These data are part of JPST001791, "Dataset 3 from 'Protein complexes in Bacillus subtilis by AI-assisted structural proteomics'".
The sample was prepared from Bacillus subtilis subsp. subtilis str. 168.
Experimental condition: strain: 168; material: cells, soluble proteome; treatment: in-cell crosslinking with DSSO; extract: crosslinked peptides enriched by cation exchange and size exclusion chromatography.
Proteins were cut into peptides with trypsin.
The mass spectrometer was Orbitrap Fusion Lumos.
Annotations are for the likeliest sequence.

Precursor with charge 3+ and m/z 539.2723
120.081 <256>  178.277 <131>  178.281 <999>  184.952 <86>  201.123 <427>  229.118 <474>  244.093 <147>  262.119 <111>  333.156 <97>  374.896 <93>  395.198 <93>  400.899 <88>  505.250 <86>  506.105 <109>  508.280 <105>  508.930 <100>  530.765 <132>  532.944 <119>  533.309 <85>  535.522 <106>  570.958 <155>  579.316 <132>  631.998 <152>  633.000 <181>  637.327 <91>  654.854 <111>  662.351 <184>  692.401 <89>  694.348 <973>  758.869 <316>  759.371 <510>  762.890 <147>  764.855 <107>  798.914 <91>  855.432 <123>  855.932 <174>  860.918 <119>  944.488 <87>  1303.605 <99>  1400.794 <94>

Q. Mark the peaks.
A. 395.198 = y3 | 508.280 = y4 | 579.316 = y5 | 692.401 = y6 | 944.488 = y8 | 637.327 = y11++ | 694.348 = y12++ | 758.869 = y13++ | 229.118 = b2 | 662.351 = y12-CH4SO++ | 201.123 = a2 | 759.371 = y13++ iso1

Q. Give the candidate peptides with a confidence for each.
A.
1. VENELSHDIAIM(+15.99)TK, 0.99

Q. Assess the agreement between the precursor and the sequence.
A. m/z calculated: 539.2714. Resulting error: +1.7 ppm.